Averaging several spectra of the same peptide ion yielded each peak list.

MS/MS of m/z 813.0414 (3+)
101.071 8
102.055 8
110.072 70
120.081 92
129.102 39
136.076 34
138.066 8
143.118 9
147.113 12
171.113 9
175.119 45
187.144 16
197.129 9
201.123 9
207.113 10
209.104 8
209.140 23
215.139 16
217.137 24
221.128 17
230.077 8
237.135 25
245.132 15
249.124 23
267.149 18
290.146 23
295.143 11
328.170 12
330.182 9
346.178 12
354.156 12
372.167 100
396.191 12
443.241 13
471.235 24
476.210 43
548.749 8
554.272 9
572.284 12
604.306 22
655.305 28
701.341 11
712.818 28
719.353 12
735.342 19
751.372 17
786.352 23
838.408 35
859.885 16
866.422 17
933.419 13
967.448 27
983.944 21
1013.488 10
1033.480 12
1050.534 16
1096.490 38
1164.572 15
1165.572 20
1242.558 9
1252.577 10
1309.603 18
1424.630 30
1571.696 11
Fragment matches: y1 +R (175.119) | y2 +D (290.146) | y4 +GE (476.210) | y5 +K (604.306) | y6 +F (751.372) | y7 +S (838.408) | y8 +E (967.448) | y9 +E (1096.490) | y9 2+ (548.749) | y11 +GV (1252.577) | y12 +G (1309.603) | y12 2+ (655.305) | y13 +N(+0.98) (1424.630) | y13 2+ (712.818) | y14 +F (1571.696) | y14 2+ (786.352) | y15 2+ +F (859.885) | y16 2+ +F (933.419) | y17 2+ +T (983.944) | y18 2+ +V (1033.480) | b3 +YAH (372.167) | b4 +V (471.235) | b5 +T (572.284) | b6 +F (719.353) | b7 +F (866.422) | b8 +F (1013.488) | b11 +N(+0.98)GG (1242.558) | b3-H2O (354.156) | b5-H2O (554.272) | b6-H2O (701.341) | a2 (207.113) | a4 (443.241) | VT internal (201.123) | AH internal (209.104) | HV-CO internal (209.140) | TF-CO internal (221.128) | N(+0.98)GG internal (230.077) | HV internal (237.135) | TF internal (249.124) | FF-CO internal (267.149) | FF internal (295.143) | TFF internal (396.191) | imm E (102.055) | imm H (110.072) | imm F (120.081) | imm Y (136.076)
Match: YAHVTFFFN(+0.98)GGVEESFKGEDR
Confidence in the match: 0.99
PTMs: deamidation on N9
Chemical formula: C112H153N27O35
Bond coverage: 17 of 20

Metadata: The biological material was derived from Escherichia coli. Peptides were fragmented with HCD.